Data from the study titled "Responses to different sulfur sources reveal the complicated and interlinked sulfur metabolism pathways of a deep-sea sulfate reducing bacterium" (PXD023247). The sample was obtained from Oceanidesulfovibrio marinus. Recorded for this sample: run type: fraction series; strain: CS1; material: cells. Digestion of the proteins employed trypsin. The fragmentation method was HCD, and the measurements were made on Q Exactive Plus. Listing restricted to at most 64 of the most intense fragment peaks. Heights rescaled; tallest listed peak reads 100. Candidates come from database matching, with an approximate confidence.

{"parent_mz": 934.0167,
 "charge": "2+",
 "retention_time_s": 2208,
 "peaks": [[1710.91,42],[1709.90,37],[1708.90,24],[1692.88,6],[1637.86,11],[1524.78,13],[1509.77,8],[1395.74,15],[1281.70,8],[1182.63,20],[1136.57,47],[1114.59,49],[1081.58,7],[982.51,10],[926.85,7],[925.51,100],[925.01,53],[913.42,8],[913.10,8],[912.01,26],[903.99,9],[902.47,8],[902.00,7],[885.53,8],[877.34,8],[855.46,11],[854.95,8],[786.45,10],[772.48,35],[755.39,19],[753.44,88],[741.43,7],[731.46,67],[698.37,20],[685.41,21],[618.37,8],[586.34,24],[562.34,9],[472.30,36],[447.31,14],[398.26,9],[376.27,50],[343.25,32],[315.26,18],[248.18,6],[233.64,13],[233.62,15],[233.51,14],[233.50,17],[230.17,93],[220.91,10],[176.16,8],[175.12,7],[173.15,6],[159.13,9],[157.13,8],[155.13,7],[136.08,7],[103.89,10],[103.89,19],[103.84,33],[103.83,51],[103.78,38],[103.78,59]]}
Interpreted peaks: y1 376.27; y2 447.31; y4 618.37; y5 731.46; y7 982.51; y8 1081.58; y9 1182.63; y10 1281.70; y11 1395.74; y11²⁺ 698.37; y12 1524.78; b1 343.25; b2 472.30; b3 586.34; b4 685.41; b5 786.45; b6 885.53; b8 1136.57; a1 315.26; prec-H2O²⁺ 925.01; prec-NH3²⁺ 925.51; cleaved tag 230.17
ID: [TMT6plex]-LENVTVNDLGNAK[TMT6plex], carrying a sodium ion in place of a proton (+21.982 Da) at an undetermined site
Confidence: 90%
Protein: Chaperonin GroEL (groL, A0A6P1ZMB9)
Protein positions: 308-320